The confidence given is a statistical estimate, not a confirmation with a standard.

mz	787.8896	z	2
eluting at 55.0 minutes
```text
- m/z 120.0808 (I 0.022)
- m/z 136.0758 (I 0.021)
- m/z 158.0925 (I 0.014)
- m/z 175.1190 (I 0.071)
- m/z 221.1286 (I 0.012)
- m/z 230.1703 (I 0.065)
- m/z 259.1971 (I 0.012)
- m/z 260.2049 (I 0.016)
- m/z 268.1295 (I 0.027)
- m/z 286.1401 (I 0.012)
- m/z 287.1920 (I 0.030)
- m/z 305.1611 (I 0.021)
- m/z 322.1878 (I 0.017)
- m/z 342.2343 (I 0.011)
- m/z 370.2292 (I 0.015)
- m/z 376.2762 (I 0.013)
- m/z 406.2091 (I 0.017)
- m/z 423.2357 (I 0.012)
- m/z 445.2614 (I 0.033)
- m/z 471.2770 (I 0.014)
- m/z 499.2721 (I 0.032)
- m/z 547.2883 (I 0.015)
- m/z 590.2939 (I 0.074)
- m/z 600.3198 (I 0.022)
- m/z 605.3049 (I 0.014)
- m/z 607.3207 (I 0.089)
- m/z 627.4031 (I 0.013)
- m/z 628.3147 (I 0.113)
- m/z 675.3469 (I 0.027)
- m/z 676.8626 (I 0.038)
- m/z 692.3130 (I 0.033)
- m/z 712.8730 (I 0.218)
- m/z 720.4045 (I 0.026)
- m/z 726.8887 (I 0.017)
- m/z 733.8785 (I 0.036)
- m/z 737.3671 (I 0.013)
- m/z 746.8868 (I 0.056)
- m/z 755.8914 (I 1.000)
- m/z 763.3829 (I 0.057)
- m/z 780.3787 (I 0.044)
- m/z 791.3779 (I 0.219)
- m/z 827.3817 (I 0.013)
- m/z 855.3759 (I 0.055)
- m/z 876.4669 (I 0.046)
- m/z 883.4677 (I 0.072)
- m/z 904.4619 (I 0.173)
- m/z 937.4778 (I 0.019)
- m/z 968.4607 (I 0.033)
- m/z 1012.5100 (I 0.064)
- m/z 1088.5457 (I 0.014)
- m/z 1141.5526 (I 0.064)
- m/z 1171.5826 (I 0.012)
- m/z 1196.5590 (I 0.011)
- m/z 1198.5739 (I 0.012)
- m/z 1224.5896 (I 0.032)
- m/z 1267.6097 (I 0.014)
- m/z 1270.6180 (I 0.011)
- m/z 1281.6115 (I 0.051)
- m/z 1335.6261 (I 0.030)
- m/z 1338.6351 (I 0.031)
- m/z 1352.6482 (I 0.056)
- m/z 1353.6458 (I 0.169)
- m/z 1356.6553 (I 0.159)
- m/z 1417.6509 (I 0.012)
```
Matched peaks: 175.1190 y1, 322.1878 y2, 423.2357 y3, 607.3207 y5, 720.4045 y6, 883.4677 y7, 1012.5100 y8, 1141.5526 y9, 287.1920 b1, 692.3130 b4, 855.3759 b5, 968.4607 b6, 158.0925 y1-NH3, 305.1611 y2-NH3, 406.2091 y3-NH3, 590.2939 y5-NH3, 1224.5896 y10-CH4SO, 370.2292 b2-CH4SO, 499.2721 b3-CH4SO, 628.3147 b4-CH4SO, 791.3779 b5-CH4SO, 904.4619 b6-CH4SO, 1088.5457 b8-CH4SO, 259.1971 a1, 827.3817 a5, 755.8914 precursor-CH4SO^2+, 120.0808 imm F, 136.0758 imm Y, 230.1703 intact tag
Call: [TMT6plex]-GM[Oxidation]EEYIPSTFR [near certain, 99%]
PTMs: a TMT 6/10/11-plex tag on the N-terminus and oxidation on M2 | Chemical formula: C67[13C]4H108N15[15N]O22S | Calculated mass: 1573.7649 Da | Precursor mass error: -0.2 ppm | Share of listed intensity explained: 64% | Backbone bonds with an ion: 9 of 10 | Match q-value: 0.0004 | From protein: N-acetyltransferase 8F1 (Nat8f1, Q9JIZ0) | Taxon: Mus musculus

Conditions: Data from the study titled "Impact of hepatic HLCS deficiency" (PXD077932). Species sampled: Mus musculus. The sample was digested using trypsin. Acquisition: HCD on Orbitrap Fusion Lumos.